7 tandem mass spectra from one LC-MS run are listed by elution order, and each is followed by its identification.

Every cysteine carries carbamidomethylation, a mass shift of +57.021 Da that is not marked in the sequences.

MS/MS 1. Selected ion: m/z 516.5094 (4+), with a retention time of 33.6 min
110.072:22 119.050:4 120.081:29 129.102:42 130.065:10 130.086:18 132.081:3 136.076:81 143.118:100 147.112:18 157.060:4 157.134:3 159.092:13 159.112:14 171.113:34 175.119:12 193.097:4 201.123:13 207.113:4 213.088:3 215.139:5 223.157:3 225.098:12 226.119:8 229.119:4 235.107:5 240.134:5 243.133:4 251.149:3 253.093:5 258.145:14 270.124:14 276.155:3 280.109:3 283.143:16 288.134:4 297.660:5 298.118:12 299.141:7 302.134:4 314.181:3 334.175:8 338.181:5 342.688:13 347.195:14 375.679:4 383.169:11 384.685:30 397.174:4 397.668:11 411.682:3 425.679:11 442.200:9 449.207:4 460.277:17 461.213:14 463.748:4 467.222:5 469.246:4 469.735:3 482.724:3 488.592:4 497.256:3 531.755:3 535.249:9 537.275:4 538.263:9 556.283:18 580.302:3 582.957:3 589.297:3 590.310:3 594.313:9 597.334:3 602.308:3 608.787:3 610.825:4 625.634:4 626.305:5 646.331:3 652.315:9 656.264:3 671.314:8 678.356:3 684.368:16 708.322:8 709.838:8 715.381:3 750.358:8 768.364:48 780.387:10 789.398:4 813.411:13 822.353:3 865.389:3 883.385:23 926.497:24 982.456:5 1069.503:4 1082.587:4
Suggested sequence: AVEWDKDHGVLESHLAEK (confident)
Mods: none | Precursor error: -1.7 ppm | Backbone bonds with an ion: 11 of 17 | Protein: Soluble calcium-activated nucleotidase 1 (CANT1, Q8WVQ1) | Location: 144-161 | Species: Homo sapiens
Ions assigned:
| m/z | ion |
|---|---|
| 147.11 | y1 |
| 276.16 | y2 |
| 347.20 | y3 |
| 460.28 | y4 |
| 597.33 | y5 |
| 684.37 | y6 |
| 342.69 | y6 2+ |
| 813.41 | y7 |
| 926.50 | y8 |
| 463.75 | y8 2+ |
| 1082.59 | y10 |
| 789.40 | y14 2+ |
| 171.11 | b2 |
| 535.25 | b14 3+ |
| 129.10 | y1-H2O |
| 130.09 | y1-NH3 |
| 258.15 | y2-H2O |
| 580.30 | y5-NH3 |
| 334.18 | y6-NH3 2+ |
| 780.39 | y14-H2O 2+ |
| 143.12 | a2 |
| 338.18 | internal SHL |
| 467.22 | internal LESH |
| 110.07 | imm H |
| 159.09 | imm W |

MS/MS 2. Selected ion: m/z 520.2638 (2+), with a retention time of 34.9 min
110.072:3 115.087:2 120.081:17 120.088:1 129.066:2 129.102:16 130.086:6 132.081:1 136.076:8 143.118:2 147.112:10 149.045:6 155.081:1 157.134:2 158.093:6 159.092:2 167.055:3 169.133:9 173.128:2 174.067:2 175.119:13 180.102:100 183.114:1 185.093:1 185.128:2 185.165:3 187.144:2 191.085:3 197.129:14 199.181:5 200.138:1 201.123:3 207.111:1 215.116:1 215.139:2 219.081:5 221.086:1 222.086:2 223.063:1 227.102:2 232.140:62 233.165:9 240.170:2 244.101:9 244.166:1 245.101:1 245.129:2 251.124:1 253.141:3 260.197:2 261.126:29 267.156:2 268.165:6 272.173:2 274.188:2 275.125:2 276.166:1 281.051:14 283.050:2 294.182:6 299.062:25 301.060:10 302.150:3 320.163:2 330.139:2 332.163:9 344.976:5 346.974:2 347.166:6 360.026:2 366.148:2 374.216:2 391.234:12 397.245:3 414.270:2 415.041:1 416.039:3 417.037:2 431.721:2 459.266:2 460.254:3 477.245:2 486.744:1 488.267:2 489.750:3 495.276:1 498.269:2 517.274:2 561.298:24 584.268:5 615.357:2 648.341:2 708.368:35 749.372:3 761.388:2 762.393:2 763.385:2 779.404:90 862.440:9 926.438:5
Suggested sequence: IM[Oxidation]AFTLDGR (confident)
Mods: oxidation on M2 | Precursor error: -3.6 ppm | Backbone bonds with an ion: 8 of 8 | Protein: Soluble calcium-activated nucleotidase 1 (CANT1, Q8WVQ1) | Location: 374-382 | Species: Homo sapiens
Ions assigned:
| m/z | ion |
|---|---|
| 175.12 | y1 |
| 232.14 | y2 |
| 347.17 | y3 |
| 460.25 | y4 |
| 561.30 | y5 |
| 708.37 | y6 |
| 779.40 | y7 |
| 926.44 | y8 |
| 261.13 | b2 |
| 332.16 | b3 |
| 158.09 | y1-NH3 |
| 215.12 | y2-NH3 |
| 330.14 | y3-NH3 |
| 761.39 | y7-H2O |
| 862.44 | y8-CH4SO |
| 197.13 | b2-CH4SO |
| 268.17 | b3-CH4SO |
| 488.27 | p-CH4SO 2+ |
| 187.14 | internal TL-CO |
| 191.09 | internal M[Oxidation]A-CO |
| 215.14 | internal TL |
| 219.08 | internal M[Oxidation]A |
| 302.15 | internal AFT-H2O |
| 320.16 | internal AFT |
| 366.15 | internal M[Oxidation]AF |
| 120.08 | imm F |

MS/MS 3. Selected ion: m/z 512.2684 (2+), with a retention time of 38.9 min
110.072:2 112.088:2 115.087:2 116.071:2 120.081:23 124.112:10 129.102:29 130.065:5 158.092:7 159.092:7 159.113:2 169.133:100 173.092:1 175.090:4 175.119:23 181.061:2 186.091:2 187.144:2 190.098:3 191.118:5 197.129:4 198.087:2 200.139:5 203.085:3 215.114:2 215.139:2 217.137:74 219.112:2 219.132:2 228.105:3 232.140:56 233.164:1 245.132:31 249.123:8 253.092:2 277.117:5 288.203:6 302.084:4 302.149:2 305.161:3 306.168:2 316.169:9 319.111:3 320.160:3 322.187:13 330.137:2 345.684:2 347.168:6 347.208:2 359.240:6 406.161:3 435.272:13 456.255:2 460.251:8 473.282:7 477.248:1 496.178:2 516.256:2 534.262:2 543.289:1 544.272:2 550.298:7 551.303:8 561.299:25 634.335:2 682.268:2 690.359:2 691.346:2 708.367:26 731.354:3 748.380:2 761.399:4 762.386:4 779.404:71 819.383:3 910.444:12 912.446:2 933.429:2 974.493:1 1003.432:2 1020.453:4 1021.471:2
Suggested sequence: IMAFTLDGR (confident)
Mods: none | Precursor error: +0.3 ppm | Backbone bonds with an ion: 8 of 8 | Protein: Soluble calcium-activated nucleotidase 1 (CANT1, Q8WVQ1) | Location: 374-382 | Species: Homo sapiens
Ions assigned:
| m/z | ion |
|---|---|
| 175.12 | y1 |
| 232.14 | y2 |
| 347.17 | y3 |
| 460.25 | y4 |
| 561.30 | y5 |
| 708.37 | y6 |
| 779.40 | y7 |
| 910.44 | y8 |
| 245.13 | b2 |
| 316.17 | b3 |
| 158.09 | y1-NH3 |
| 215.11 | y2-NH3 |
| 330.14 | y3-NH3 |
| 543.29 | y5-H2O |
| 544.27 | y5-NH3 |
| 690.36 | y6-H2O |
| 691.35 | y6-NH3 |
| 345.68 | y6-H2O 2+ |
| 761.40 | y7-H2O |
| 217.14 | a2 |
| 175.09 | internal MA-CO |
| 187.14 | internal TL-CO |
| 191.12 | internal AF-CO |
| 197.13 | internal TL-H2O |
| 203.09 | internal MA |
| 215.14 | internal TL |
| 219.11 | internal AF |
| 249.12 | internal FT |
| 302.15 | internal AFT-H2O |
| 320.16 | internal AFT |
| 112.09 | imm R-NH3 |
| 120.08 | imm F |

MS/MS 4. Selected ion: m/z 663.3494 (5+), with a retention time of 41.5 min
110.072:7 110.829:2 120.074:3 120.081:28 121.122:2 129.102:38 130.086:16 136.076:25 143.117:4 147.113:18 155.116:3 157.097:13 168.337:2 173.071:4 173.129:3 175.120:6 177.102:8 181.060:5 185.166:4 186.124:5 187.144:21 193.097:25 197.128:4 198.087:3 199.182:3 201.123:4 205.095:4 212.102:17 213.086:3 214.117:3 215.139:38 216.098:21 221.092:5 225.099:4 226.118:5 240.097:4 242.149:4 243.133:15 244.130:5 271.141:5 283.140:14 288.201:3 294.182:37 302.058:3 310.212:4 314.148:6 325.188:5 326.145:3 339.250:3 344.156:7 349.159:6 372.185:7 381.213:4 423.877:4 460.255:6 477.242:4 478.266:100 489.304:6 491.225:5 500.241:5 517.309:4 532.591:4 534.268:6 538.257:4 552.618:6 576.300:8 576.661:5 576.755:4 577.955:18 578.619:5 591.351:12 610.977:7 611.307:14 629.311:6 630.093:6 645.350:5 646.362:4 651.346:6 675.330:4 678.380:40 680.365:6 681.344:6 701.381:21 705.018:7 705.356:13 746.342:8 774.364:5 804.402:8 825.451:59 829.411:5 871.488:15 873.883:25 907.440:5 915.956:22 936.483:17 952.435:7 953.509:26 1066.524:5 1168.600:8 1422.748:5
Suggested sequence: YSPKSPSLQSETVHYKRGVSQQFSLPSFK (fairly confident)
Mods: none | Precursor error: +5.0 ppm | Backbone bonds with an ion: 9 of 28 | Protein: E3 ubiquitin-protein ligase MGRN1 (MGRN1, O60291) | Location: 149-177 | Species: Homo sapiens
Ions assigned:
| m/z | ion |
|---|---|
| 147.11 | y1 |
| 294.18 | y2 |
| 381.21 | y3 |
| 478.27 | y4 |
| 591.35 | y5 |
| 678.38 | y6 |
| 825.45 | y7 |
| 953.51 | y8 |
| 1168.60 | y10 |
| 129.10 | y1-H2O |
| 130.09 | y1-NH3 |
| 460.26 | y4-H2O |
| 936.48 | y8-NH3 |
| 226.12 | internal GVS-H2O |
| 244.13 | internal GVS |
| 326.15 | internal SQQ-H2O |
| 344.16 | internal SQQ |
| 372.19 | internal GVSQ |
| 491.23 | internal SQQF |
| 110.07 | imm H |
| 120.08 | imm F |
| 136.08 | imm Y |

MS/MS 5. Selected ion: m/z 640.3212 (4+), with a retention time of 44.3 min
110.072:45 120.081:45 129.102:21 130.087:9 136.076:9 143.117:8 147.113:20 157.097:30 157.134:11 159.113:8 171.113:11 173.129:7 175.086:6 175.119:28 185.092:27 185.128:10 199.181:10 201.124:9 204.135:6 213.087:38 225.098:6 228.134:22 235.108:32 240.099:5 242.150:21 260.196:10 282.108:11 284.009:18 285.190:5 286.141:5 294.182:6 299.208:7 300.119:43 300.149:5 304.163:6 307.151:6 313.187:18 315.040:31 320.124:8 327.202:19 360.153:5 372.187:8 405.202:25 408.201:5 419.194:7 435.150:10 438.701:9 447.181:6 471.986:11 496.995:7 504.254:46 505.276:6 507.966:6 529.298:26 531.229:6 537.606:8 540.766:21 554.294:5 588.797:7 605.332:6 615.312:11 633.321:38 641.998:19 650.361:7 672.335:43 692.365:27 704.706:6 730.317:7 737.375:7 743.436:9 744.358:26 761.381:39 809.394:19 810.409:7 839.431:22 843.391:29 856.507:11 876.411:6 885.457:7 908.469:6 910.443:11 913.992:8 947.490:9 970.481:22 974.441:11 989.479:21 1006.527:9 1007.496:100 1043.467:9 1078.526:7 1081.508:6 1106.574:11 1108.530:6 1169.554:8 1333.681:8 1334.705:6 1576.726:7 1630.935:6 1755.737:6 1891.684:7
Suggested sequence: SPDFGDIAVSHVGAVVPTHGFSSFK (confident)
Mods: none | Precursor error: -1.7 ppm | Backbone bonds with an ion: 13 of 24 | Protein: Soluble calcium-activated nucleotidase 1 (CANT1, Q8WVQ1) | Location: 324-348 | Species: Homo sapiens
Ions assigned:
| m/z | ion |
|---|---|
| 147.11 | y1 |
| 294.18 | y2 |
| 615.31 | y5 |
| 672.34 | y6 |
| 809.39 | y7 |
| 405.20 | y7 2+ |
| 910.44 | y8 |
| 1007.50 | y9 |
| 504.25 | y9 2+ |
| 1106.57 | y10 |
| 1333.68 | y13 |
| 913.99 | y18 2+ |
| 704.71 | y21 3+ |
| 185.09 | b2 |
| 300.12 | b3 |
| 447.18 | b4 |
| 129.10 | y1-H2O |
| 130.09 | y1-NH3 |
| 989.48 | y9-H2O |
| 282.11 | b3-H2O |
| 157.10 | a2 |
| 419.19 | a4 |
| 228.13 | internal VGA |
| 286.14 | internal GDI |
| 320.12 | internal DFG |
| 327.20 | internal VGAV |
| 360.15 | internal PDF |
| 435.15 | internal DFGD |
| 110.07 | imm H |
| 120.08 | imm F |

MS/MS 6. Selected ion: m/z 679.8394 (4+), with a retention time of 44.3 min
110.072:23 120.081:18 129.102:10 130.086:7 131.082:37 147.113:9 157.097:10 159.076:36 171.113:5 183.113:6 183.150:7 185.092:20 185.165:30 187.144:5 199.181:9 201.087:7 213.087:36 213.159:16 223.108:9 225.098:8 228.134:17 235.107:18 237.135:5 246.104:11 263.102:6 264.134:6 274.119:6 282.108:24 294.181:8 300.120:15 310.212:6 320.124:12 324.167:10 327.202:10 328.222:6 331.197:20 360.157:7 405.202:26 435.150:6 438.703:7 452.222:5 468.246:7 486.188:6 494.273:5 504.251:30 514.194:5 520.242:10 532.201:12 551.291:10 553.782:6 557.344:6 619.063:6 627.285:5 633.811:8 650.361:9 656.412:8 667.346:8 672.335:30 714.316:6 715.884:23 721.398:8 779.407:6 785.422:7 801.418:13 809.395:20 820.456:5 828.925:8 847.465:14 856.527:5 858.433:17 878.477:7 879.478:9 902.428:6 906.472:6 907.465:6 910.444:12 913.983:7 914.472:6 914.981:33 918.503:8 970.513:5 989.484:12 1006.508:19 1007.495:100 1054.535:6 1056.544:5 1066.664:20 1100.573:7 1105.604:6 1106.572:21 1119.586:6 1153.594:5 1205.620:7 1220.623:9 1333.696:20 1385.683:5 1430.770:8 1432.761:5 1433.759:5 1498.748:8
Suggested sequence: SASPDFGDIAVSHVGAVVPTHGFSSFK (confident)
Mods: none | Precursor error: -0.3 ppm | Backbone bonds with an ion: 18 of 26 | Protein: Soluble calcium-activated nucleotidase 1 (CANT1, Q8WVQ1) | Location: 322-348 | Species: Homo sapiens
Ions assigned:
| m/z | ion |
|---|---|
| 147.11 | y1 |
| 294.18 | y2 |
| 468.25 | y4 |
| 672.34 | y6 |
| 809.40 | y7 |
| 405.20 | y7 2+ |
| 910.44 | y8 |
| 1007.50 | y9 |
| 504.25 | y9 2+ |
| 1106.57 | y10 |
| 553.78 | y10 2+ |
| 1205.62 | y11 |
| 1333.70 | y13 |
| 667.35 | y13 2+ |
| 1432.76 | y14 |
| 785.42 | y15 2+ |
| 828.93 | y16 2+ |
| 913.98 | y18 2+ |
| 970.51 | y19 2+ |
| 1056.54 | y21 2+ |
| 159.08 | b2 |
| 246.10 | b3 |
| 129.10 | y1-H2O |
| 130.09 | y1-NH3 |
| 989.48 | y9-H2O |
| 131.08 | a2 |
| 157.10 | internal VG |
| 171.11 | internal AV |
| 185.09 | internal SP |
| 213.09 | internal PD |
| 225.10 | internal SH |
| 228.13 | internal VGA |
| 235.11 | internal FS |
| 237.14 | internal HV |
| 263.10 | internal DF |
| 282.11 | internal SPD-H2O |
| 300.12 | internal SPD |
| 320.12 | internal DFG |
| 324.17 | internal VSH |
| 327.20 | internal VGAV |
| 360.16 | internal PDF |
| 435.15 | internal DFGD |
| 532.20 | internal PDFGD |
| 627.29 | internal PTHGFS |
| 110.07 | imm H |
| 120.08 | imm F |
| 1433.76 | y14 M+1 |

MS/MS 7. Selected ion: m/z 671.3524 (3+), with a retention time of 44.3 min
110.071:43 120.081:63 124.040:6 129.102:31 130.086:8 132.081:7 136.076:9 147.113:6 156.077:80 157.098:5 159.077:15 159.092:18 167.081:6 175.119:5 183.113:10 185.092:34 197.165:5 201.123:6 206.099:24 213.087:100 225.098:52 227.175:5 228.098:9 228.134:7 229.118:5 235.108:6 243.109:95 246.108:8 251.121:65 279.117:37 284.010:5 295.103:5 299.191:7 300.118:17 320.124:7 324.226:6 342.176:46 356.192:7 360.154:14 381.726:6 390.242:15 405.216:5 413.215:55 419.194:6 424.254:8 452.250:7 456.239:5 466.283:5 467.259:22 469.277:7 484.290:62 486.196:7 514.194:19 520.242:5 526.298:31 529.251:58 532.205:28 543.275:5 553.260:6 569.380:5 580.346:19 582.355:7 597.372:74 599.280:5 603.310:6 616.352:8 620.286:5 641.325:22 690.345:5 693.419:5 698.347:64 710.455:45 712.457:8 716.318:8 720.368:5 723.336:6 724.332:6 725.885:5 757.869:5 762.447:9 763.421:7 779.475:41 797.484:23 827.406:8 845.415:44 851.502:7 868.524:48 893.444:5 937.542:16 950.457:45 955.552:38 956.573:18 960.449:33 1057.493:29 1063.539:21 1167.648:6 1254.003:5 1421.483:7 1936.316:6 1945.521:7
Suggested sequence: KGANLLLSASPDFGDIAVSH (confident)
Mods: none | Precursor error: -1.0 ppm | Backbone bonds with an ion: 15 of 19 | Protein: Soluble calcium-activated nucleotidase 1 (CANT1, Q8WVQ1) | Location: 315-334 | Species: Homo sapiens
Ions assigned:
| m/z | ion |
|---|---|
| 156.08 | y1 |
| 243.11 | y2 |
| 342.18 | y3 |
| 413.22 | y4 |
| 526.30 | y5 |
| 641.33 | y6 |
| 698.35 | y7 |
| 845.42 | y8 |
| 960.45 | y9 |
| 1057.49 | y10 |
| 529.25 | y10 2+ |
| 484.29 | b5 |
| 597.37 | b6 |
| 299.19 | b6 2+ |
| 710.46 | b7 |
| 797.48 | b8 |
| 868.52 | b9 |
| 955.55 | b10 |
| 1167.65 | b12 |
| 225.10 | y2-H2O |
| 827.41 | y8-H2O |
| 520.24 | y10-H2O 2+ |
| 599.28 | y12-H2O 2+ |
| 120.08 | b3-H2O 2+ |
| 466.28 | b5-H2O |
| 467.26 | b5-NH3 |
| 580.35 | b6-NH3 |
| 779.48 | b8-H2O |
| 390.24 | b8-H2O 2+ |
| 851.50 | b9-NH3 |
| 937.54 | b10-H2O |
| 469.28 | b10-H2O 2+ |
| 569.38 | a6 |
| 157.10 | internal SP-CO |
| 159.08 | internal SA |
| 167.08 | internal SP-H2O |
| 183.11 | internal LS-H2O |
| 185.09 | internal SP |
| 201.12 | internal LS |
| 213.09 | internal PD |
| 227.18 | internal LL |
| 228.10 | internal SAS-H2O |
| 228.13 | internal NL |
| 229.12 | internal DI |
| 246.11 | internal SAS |
| 300.12 | internal SPD |
| 320.12 | internal DFG |
| 356.19 | internal GANL |
| 360.15 | internal PDF |
| 532.21 | internal PDFGD |
| 110.07 | imm H |

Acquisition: Species of origin: Homo sapiens. These are HCD spectra.